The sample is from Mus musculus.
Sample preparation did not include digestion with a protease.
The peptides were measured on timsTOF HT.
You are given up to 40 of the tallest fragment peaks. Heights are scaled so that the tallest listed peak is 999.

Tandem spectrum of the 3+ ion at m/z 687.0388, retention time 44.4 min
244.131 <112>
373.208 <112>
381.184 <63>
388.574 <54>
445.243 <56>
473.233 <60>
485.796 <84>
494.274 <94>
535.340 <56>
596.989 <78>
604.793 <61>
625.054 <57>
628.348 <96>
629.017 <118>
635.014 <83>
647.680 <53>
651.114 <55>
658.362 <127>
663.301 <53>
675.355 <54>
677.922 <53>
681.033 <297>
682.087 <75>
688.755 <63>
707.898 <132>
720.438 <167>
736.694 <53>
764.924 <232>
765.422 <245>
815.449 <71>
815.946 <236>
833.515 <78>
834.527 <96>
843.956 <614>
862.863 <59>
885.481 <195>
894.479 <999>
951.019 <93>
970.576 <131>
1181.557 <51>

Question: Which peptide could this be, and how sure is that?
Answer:
- TGLTGTNVMDVHLLILHPQ (confidence 0.99)

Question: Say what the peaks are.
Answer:
y16^2	894.479
y15^2	843.956
prec-H2O^3	681.033
y13^2+i	765.422
y13^2	764.924
y16-H2O^2	885.481
y6	720.438
y12^2	707.898
y8	970.576
y11^2	658.362
b4	373.208
y2	244.131
y4	494.274
y17^2	951.019
y8^2	485.796
y7	833.515
y14^2	815.449
y3	381.184
b12-H2O^2	604.793
y9^2	535.340

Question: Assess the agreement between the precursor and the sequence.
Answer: Error +0.7 ppm vs. calculated m/z 687.0383.